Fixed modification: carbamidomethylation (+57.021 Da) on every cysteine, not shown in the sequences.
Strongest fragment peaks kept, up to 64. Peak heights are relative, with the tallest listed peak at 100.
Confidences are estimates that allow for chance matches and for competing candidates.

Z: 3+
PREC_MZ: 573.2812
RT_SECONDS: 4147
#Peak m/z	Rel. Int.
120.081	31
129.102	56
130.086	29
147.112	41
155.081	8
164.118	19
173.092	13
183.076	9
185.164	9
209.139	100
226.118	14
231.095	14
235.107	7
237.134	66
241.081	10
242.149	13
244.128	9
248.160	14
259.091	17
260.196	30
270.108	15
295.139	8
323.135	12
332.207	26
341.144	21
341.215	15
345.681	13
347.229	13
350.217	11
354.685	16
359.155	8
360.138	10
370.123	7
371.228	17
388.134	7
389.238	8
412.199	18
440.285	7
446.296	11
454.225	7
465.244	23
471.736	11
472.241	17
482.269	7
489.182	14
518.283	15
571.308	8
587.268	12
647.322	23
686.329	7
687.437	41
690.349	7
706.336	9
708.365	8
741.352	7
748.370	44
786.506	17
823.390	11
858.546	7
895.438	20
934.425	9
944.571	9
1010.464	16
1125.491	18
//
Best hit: HVLDKDDFTEEELK
Confidence in the match: 99%
Formula: C75H116N18O28 | Calculated mass: 1716.8206 Da | Precursor error: +0.7 ppm | Intensity explained: 68% | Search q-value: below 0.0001 | Observed mass: 1716.822 Da | Order not shown by the fragments: H1-V2
Marked peaks: 147.11 -> y1; 260.20 -> y2; 389.24 -> y3; 518.28 -> y4; 647.32 -> y5; 748.37 -> y6; 895.44 -> y7; 1010.46 -> y8; 1125.49 -> y9; 741.35 -> y12++; 237.13 -> b2; 350.22 -> b3; 465.24 -> b4; 708.37 -> b6; 354.69 -> b6++; 823.39 -> b7; 412.20 -> b7++; 129.10 -> y1-H2O; 130.09 -> y1-NH3; 371.23 -> y3-H2O; 332.21 -> b3-H2O; 690.35 -> b6-H2O; 345.68 -> b6-H2O++; 209.14 -> a2; 231.10 -> int TE; 241.08 -> int EE-H2O; 244.13 -> int DK; 259.09 -> int EE; 360.14 -> int TEE; 370.12 -> int EEE-H2O; 388.13 -> int EEE; 472.24 -> int LDKD; 489.18 -> int TEEE; 120.08 -> immonium F
Probable co-eluting peptide: EASAVLQVVTK [z=2] - 248.16 -> y2; 347.23 -> y3; 359.16 -> b4; 446.30 -> y4; 571.31 -> b6; 687.44 -> y6; 786.51 -> y7; 944.57 -> y9

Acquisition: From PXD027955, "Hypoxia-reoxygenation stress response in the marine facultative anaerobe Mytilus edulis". Taxonomy: Mytilus edulis. Conditions of this sample: material: digestive gland mitochondria; extract: phosphoprotein enrichment; treatment: normoxic control. Proteins were cut into peptides with trypsin. Source instrument: Q Exactive.